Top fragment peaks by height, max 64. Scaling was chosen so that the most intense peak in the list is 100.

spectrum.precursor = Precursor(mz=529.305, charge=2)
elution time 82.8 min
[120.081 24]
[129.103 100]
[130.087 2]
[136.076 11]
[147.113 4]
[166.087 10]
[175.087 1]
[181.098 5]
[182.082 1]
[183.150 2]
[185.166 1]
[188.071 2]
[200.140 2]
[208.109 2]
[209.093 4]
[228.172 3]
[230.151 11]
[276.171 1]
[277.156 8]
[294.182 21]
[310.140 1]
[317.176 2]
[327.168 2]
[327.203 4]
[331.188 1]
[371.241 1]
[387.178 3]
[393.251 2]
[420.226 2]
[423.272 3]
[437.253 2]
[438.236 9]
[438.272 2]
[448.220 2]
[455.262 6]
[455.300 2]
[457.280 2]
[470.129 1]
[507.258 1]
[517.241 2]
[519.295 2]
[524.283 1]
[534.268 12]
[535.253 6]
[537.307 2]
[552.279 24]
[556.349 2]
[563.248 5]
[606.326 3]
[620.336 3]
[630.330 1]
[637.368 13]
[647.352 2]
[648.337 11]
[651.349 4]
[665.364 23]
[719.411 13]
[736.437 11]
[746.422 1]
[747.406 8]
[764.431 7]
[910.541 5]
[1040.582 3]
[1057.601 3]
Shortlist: {"(pyro)-QPTKNLVKF": "99%"}
Modifications: cyclisation to pyroglutamate on the N-terminus; Monoisotopic mass: 1056.5968 Da; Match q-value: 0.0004; From protein: Collagen alpha-3(VI) chain (COL6A3, P12111); Measured neutral mass: 1056.595 Da
Peak annotations:
y1 +F: 166.09
y2 +K: 294.18
y3 +V: 393.25
b2 +(pyro)-QP: 209.09
b3 +T: 310.14
b4 +K: 438.24
b5 +N: 552.28
b6 +L: 665.36
b7 +V: 764.43
y2-18: 276.17
y2-17: 277.16
b4-18: 420.23
b5-18: 534.27
b5-17: 535.25
b6-18: 647.35
b6-17: 648.34
b7-18: 746.42
b7-17: 747.41
a2: 181.10
a5: 524.28
a6: 637.37
a7: 736.44
precursor: 1057.60
internal-VK: 228.17
internal-TK: 230.15
internal-PTK: 327.20
internal-KNLV: 455.30
internal-TKNL: 457.28
immonium F: 120.08

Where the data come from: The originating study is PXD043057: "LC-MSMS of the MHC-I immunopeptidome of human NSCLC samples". Sample origin: Homo sapiens. Recorded for this sample: material: lung tumor tissue; clinical group: non-small cell lung carcinoma; extract: MHC class I immunoprecipitation (W6/32), eluted peptides. Digestion enzyme: none used. Source instrument: orbitrap.